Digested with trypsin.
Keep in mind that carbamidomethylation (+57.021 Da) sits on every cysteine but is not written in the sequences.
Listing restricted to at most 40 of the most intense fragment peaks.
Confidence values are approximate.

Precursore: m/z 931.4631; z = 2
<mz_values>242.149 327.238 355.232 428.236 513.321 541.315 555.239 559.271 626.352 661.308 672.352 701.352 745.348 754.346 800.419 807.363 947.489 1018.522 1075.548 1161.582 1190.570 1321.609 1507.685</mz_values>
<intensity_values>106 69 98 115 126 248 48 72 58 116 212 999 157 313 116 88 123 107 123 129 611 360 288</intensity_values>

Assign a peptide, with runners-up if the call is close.
AGLIWMN(deam)GAFVPQEEAK (firm, 99%)

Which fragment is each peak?
242.149: b3
327.238: a4
355.232: b4
513.321: a5
541.315: b5
555.239: int. PQEEA
661.308: y12++
672.352: b6
701.352: y6
745.348: y13-H2O++
754.346: y13++
800.419: y7
947.489: y8
1018.522: y9
1075.548: y10
1161.582: b11
1190.570: y11
1321.609: y12
1507.685: y13